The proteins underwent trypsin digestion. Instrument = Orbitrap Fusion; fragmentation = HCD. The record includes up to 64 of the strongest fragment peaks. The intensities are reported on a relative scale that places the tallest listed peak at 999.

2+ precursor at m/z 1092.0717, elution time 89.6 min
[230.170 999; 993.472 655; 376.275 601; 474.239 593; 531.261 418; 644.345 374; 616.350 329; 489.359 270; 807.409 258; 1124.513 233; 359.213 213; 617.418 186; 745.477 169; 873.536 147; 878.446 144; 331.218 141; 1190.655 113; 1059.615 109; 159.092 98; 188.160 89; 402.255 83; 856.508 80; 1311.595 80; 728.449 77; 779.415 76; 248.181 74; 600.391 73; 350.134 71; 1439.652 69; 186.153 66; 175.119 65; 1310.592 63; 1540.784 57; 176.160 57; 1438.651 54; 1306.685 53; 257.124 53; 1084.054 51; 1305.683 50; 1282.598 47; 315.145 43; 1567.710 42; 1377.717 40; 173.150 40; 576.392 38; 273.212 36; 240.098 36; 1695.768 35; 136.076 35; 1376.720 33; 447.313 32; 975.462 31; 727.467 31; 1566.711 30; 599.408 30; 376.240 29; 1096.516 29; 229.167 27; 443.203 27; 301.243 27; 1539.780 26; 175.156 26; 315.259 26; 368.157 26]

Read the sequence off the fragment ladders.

With a charge of 2+, the precursor at m/z 1092.0717 amounts to 2182.129 Da as a neutral molecule.

Start at 19.018 (water plus a proton) and follow the y series from the C-terminus:
y1 376.275: +357.257 = K(+229.16)
y2 489.359: +113.084 = L/I
y3 617.418: +128.059 = Q
y4 745.477: +128.059 = Q
y5 873.536: +128.059 = Q
y6 1059.615: +186.079 = W
y7 1190.655: +131.040 = M
y8 1305.683: +115.028 = D
y9 1376.720: +71.037 = A
y10 1539.780: +163.060 = Y
Beyond the last y ion, up to the whole peptide (MH+): 643.36 = a gap of unknown composition

We read the b series from the N-terminus, starting from a proton (1.007):
b1 359.213: +358.206 = E with the terminal +229.16
b2 474.239: +115.026 = D
b3 531.261: +57.022 = G
b4 644.345: +113.084 = L/I
b5 807.409: +163.064 = Y
b6 878.446: +71.037 = A
b7 993.472: +115.026 = D
b8 1124.513: +131.041 = M
b9 1310.592: +186.079 = W
b10 1438.651: +128.059 = Q
b11 1566.711: +128.060 = Q
What remains between the final b ion and the whole peptide (MH+, less water)? 598.41 = a gap of unknown composition

(+229.16)-EDGIYADMWQQQLK(+229.16) matches; calculated mass 2182.113 Da. The masses do not tell L from I, so that choice is not read from the ladders.

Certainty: 0.90
Fragment matches:
136.076	Y immonium
159.092	W immonium
230.170	intact tag
257.124	int(QQ)
315.145	int(WQ)
331.218	a1
350.134	int(YAD)
359.213	b1
376.275	y1
443.203	int(WQQ)
474.239	b2
489.359	y2
531.261	b3
599.408	y3-H2O
600.391	y3-NH3
616.350	a4
617.418	y3
644.345	b4
727.467	y4-H2O
728.449	y4-NH3
745.477	y4
779.415	a5
807.409	b5
856.508	y5-NH3
873.536	y5
878.446	b6
975.462	b7-H2O
993.472	b7
1059.615	y6
1096.516	a8
1124.513	b8
1190.655	y7
1282.598	a9
1305.683	y8
1306.685	y8 isotope
1310.592	b9
1311.595	b9 isotope
1376.720	y9
1377.717	y9 isotope
1438.651	b10
1439.652	b10 isotope
1539.780	y10
1566.711	b11
1567.710	b11 isotope